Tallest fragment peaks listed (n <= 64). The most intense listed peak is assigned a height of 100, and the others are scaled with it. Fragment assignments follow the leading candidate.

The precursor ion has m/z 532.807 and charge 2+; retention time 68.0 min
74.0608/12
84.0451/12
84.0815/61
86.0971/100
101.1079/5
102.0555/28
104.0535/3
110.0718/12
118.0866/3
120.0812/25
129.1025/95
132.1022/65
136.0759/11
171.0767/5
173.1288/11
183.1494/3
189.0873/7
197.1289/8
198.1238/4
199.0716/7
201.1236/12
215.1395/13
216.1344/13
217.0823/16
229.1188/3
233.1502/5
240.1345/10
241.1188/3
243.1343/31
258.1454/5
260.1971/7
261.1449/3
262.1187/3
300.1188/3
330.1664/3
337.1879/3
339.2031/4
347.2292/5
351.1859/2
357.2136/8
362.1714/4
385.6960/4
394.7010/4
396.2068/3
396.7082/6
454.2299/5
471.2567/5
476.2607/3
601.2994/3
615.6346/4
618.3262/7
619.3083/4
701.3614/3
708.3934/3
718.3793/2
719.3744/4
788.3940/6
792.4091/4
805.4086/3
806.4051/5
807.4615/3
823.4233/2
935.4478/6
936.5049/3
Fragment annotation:
132.1022 → y1
260.1971 → y2
347.2292 → y3
708.3934 → y6
807.4615 → y7
936.5049 → y8
258.1454 → b2
357.2136 → b3
619.3083 → b5
718.3793 → b6
805.4086 → b7
215.1395 → y4-NH3++
240.1345 → b2-H2O
241.1188 → b2-NH3
339.2031 → b3-H2O
601.2994 → b5-H2O
101.1079 → a1
362.1714 → internal VFD
84.0451 → imm E-H2O
84.0815 → imm K-NH3
86.0971 → imm L/I
102.0555 → imm E
120.0812 → imm F
Peptide call: KEVFDVSKL
Match confidence: 0.99
Modifications: none; Calculated mass: 1063.5914 Da; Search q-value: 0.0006; Protein's organism: Homo sapiens; Residues whose order the peaks leave open: F4-D5

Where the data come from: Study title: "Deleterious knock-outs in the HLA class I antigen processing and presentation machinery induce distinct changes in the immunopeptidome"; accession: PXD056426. The sample originates from Homo sapiens. Sample conditions: strain: HAP1; material: cultured cells; extract: HLA class I immunopeptides (W6/32 immunoprecipitation). Digestion: none; peptides measured without protease treatment. The peptide ions were fragmented by HCD; the mass spectrometer was Q Exactive HF.